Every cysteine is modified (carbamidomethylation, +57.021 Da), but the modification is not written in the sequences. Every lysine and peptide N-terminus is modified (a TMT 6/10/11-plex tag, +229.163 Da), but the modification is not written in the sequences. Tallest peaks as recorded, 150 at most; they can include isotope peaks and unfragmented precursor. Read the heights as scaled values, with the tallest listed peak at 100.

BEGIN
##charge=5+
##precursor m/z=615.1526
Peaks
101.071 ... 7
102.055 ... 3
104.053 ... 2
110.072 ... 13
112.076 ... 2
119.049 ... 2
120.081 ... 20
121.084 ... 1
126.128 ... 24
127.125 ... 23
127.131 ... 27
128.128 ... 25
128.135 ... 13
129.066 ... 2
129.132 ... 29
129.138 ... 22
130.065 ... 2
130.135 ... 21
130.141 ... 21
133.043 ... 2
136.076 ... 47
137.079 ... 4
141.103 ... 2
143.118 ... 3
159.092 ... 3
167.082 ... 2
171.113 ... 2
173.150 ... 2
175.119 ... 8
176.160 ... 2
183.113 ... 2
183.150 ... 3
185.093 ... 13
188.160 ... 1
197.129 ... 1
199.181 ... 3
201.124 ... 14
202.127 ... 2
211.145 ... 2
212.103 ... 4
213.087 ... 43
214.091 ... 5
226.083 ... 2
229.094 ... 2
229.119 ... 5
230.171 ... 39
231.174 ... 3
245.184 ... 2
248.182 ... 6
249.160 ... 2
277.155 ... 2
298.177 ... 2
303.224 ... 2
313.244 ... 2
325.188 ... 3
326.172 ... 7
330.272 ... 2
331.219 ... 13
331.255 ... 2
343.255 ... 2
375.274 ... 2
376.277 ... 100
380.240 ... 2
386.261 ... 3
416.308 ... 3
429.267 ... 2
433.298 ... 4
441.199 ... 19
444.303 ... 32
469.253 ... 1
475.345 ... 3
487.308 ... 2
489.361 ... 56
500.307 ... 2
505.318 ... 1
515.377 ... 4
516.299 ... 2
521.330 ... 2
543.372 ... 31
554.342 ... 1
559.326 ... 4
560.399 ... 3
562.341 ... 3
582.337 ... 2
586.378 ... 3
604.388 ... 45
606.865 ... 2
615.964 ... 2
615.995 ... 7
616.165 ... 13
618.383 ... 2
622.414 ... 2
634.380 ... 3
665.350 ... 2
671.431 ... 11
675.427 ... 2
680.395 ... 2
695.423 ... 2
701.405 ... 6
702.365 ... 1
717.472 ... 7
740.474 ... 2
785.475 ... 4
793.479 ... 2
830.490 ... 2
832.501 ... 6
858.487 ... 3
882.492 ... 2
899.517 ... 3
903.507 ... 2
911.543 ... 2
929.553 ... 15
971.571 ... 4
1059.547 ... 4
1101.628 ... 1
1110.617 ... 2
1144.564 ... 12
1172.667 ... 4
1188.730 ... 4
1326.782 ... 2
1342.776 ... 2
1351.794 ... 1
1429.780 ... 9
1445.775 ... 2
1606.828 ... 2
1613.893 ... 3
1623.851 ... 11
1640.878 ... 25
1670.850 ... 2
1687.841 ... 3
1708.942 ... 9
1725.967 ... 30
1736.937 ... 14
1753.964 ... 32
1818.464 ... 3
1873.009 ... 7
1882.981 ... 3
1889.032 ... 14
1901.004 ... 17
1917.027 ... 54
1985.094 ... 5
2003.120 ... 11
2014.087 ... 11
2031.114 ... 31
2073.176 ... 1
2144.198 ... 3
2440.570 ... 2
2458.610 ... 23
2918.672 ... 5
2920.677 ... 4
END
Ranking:
1) TLVQNNCLTRPNIYLIPDIDLK | 0.99
Modifications: only the fixed ones; Elemental formula: C132[13C]8H233N33[15N]2O39S; Theoretical neutral mass: 3070.7255 Da; Mass error: +0.4 ppm; Cleavages seen: 17 of 21; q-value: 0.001; From protein: SWI/SNF complex subunit SMARCC1 (SMARCC1, Q92922); Protein positions: 158-179; Order taken from the database: L8-R10, P11-N12
Ions assigned: 101.071 [imm Q]; 126.128 [reporter ion]; 127.125 [reporter ion]; 127.131 [reporter ion]; 128.128 [reporter ion]; 128.135 [reporter ion]; 129.132 [reporter ion]; 129.138 [reporter ion]; 130.135 [reporter ion]; 130.141 [reporter ion]; 133.043 [imm C(cam)]; 136.076 [imm Y]; 137.079 [imm Y isotope]; 183.150 [internal IP-CO]; 185.093 [internal PD-CO]; 201.124 [internal DI-CO]; 202.127 [internal DI-CO isotope]; 211.145 [internal IP]; 212.103 [internal PN]; 213.087 [internal PD]; 214.091 [internal PD isotope]; 229.094 [internal NN]; 229.119 [internal DI]; 230.171 [cleaved tag]; 231.174 [cleaved tag isotope]; 245.184 [y2++]; 249.160 [internal IY-CO]; 277.155 [internal IY]; 303.224 [a1+]; 325.188 [internal PNI]; 326.172 [internal IPD]; 331.219 [b1+]; 376.277 [y1+]; 416.308 [a2+]; 441.199 [internal PDID]; 444.303 [b2+]; 469.253 [internal TRPN]; 489.361 [y2+]; 515.377 [a3+]; 543.372 [b3+]; 586.378 [y3-H2O+]; 604.388 [y3+]; 671.431 [b4+]; 717.472 [y4+]; 785.475 [b5+]; 832.501 [y5+]; 882.492 [b6-NH3+]; 899.517 [b6+]; 911.543 [y6-H2O+]; 929.553 [y6+]; 1059.547 [b7+]; 1429.780 [b10+]; 1623.851 [b12-NH3+]; 1640.878 [b12+]; 1725.967 [a13+]; 1736.937 [b13-NH3+]; 1753.964 [b13+]; 1889.032 [a14+]; 1917.027 [b14+]

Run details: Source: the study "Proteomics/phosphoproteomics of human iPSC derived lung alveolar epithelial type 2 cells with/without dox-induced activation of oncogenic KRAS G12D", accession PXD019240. Organism: Homo sapiens. Experimental condition: strain: iPSC line with NKX2-1 GFP and SFTPC tdTomato reporters; material: iPSC-derived alveolar epithelial type 2 cells; genotype: doxycycline-inducible KRAS G12D in AAVS1; extract: whole proteome; tmt mix: doxycycline vs vehicle. The proteins were cleaved with trypsin. Measurements were performed with Q Exactive HF-X as the instrument. Note that fragments of known charge are reported as if singly charged.